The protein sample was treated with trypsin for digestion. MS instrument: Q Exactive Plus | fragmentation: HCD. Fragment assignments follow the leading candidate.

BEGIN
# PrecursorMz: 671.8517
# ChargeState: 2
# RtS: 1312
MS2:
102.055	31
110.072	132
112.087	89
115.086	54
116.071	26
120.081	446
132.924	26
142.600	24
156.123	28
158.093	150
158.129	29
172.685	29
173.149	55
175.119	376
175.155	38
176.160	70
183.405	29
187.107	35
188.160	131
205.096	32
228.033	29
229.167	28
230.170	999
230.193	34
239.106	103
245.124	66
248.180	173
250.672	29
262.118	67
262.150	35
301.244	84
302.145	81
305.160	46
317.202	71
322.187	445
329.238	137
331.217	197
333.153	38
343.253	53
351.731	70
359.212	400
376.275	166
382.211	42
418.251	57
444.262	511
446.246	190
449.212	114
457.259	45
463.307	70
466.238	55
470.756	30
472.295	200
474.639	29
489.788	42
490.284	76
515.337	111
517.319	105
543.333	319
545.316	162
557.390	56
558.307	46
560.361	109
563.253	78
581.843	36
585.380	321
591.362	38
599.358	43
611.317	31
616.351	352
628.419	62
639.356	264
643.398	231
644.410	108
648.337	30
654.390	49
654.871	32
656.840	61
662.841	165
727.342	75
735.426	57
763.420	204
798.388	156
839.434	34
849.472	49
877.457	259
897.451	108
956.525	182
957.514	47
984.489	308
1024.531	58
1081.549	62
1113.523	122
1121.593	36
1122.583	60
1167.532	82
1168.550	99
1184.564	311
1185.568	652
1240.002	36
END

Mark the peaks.
175.119 -> y_1 +R, 262.150 -> y_2 +S, 466.238 -> y_4 +FG, 727.342 -> y_6 +FN, 798.388 -> y_7 +A, 897.451 -> y_8 +V, 984.489 -> y_9 +S, 359.212 -> b_1 +(tmt)-E, 446.246 -> b_2 +S, 545.316 -> b_3 +V, 616.351 -> b_4 +A, 763.420 -> b_5 +F, 877.457 -> b_6 +N, 1024.531 -> b_7 +F, 1081.549 -> b_8 +G, 158.093 -> y_1-NH3, 245.124 -> y_2-NH3, 302.145 -> y_3-NH3, 449.212 -> y_4-NH3, 563.253 -> y_5-NH3, 331.217 -> a_1, 418.251 -> a_2, 517.319 -> a_3, 735.426 -> a_5, 662.841 -> p-H2O 2+, 333.153 -> internal-AFN, 102.055 -> imm(E), 112.087 -> imm(R-NH3), 120.081 -> imm(F), 230.170 -> cleaved tag

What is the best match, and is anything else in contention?
- (tmt)-ESVAFNFGSR [0.99]

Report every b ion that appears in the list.
b1, b2, b3, b4, b5, b6, b7 and b8.

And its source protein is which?
RING-type E3 ubiquitin transferase (RNF123, A0A8V1A7T1), residues 244 to 253.